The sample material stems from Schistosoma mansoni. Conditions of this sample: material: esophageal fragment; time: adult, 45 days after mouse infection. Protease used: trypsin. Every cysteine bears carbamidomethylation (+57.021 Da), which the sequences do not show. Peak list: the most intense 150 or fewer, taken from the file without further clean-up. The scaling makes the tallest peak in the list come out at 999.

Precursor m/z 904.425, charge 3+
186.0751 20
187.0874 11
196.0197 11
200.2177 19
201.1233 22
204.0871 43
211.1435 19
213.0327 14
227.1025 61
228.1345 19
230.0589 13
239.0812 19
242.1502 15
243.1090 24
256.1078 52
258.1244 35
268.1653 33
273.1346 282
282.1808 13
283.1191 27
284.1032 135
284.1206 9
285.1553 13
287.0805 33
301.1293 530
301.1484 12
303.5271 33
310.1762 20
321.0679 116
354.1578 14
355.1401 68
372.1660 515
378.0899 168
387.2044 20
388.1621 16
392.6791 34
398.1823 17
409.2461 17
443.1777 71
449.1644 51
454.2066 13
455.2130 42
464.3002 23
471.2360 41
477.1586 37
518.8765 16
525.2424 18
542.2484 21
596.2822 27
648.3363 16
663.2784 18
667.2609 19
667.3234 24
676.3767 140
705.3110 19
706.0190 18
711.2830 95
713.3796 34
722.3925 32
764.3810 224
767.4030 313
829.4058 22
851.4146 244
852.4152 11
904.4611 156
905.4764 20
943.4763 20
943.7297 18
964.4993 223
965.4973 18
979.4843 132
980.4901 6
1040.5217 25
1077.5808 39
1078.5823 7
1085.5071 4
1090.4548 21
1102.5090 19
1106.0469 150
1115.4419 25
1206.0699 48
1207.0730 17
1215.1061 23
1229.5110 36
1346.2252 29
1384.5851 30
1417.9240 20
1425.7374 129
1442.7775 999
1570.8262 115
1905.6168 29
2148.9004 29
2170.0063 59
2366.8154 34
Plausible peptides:
1. NWAVAASYMCDPPLRPDTYLSQR	good, 90%
Chemical formula: C119H179N33O36S2; Theoretical neutral mass: 2710.2632 Da; Explained intensity: 56%; Bonds covered: 7 of 22; From protein: dihydropyrimidinase (A0A3Q0KI64); Residues: 311-333; Precursor neutral mass: 2710.253 Da; Residues whose order the peaks leave open: N1-W2, A6-D11, P12-R15, P16-D17, T18-R23
Marked peaks: 1442.7775 [y12]; 301.1293 [b2]; 372.1660 [b3]; 767.4030 [y6]; 273.1346 [a2]; 676.3767 [internal PPLRPD]; 284.1032 [b2-NH3]; 979.4843 [y8]; 1425.7374 [y12-NH3]; 355.1401 [b3-NH3]; 2170.0063 [y18]; 1206.0699 [y21^2+]; 471.2360 [b4]; 258.1244 [internal WA]; 713.3796 [y12-NH3^2+]; 283.1191 [b2-H2O]; 596.2822 [b6-NH3]; 464.3002 [internal PPLR]; 201.1233 [internal LS]; 211.1435 [internal PL]; 525.2424 [b5-NH3]; 242.1502 [internal AVA]; 354.1578 [b3-H2O]; 454.2066 [b4-NH3]; 284.1206 [b2-H2O isotope]; 980.4901 [y8 isotope]; 1085.5071 [y18^2+]